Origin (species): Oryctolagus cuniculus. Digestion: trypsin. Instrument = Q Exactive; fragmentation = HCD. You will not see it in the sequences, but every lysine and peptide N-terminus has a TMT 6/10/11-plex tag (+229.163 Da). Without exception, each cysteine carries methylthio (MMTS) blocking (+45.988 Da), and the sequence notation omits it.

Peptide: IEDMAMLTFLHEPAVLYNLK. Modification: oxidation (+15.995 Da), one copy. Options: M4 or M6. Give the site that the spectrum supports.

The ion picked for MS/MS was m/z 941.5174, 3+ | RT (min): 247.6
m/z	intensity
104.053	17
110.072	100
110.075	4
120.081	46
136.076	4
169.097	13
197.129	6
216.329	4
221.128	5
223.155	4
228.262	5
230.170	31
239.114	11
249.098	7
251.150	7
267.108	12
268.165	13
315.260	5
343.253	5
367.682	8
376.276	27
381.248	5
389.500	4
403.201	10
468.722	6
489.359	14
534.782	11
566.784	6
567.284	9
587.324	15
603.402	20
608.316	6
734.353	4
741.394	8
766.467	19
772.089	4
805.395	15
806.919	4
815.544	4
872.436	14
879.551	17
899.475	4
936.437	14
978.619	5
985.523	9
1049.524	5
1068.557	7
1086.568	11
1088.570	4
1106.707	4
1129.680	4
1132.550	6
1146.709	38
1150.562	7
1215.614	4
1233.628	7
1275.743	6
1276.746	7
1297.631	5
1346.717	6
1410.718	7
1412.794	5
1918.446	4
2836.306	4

IEDM(ox)AMLTFLHEPAVLYNLK, modified at M4. The site that agrees with b4 at 734.353 and b5 at 805.395 is M4 and not M6.

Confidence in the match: 99%
Annotation:
Imm-M	104.053
Imm-H	110.072
Imm-F	120.081
Imm-Y	136.076
int PA	169.097
int LH-CO	223.155
intact tag	230.170
int HE-CO	239.114
int HE-H2O	249.098
int LH	251.150
int HE	267.108
int PAV	268.165
a1	315.260
b1	343.253
y1	376.276
int PAVL	381.248
y2	489.359
b3	587.324
y3	603.402
b4	734.353
b5-CH4SO	741.394
y4	766.467
b5	805.395
b6-CH4SO	872.436
y5	879.551
b6	936.437
y6	978.619
b7-CH4SO	985.523
b7	1049.524
b8-CH4SO	1086.568
y8-NH3	1129.680
b8-H2O	1132.550
y8	1146.709
b8	1150.562
b19-NH3++	1215.614
y9	1275.743
y9 13C	1276.746
b9	1297.631
b10-CH4SO	1346.717
b10	1410.718
y10	1412.794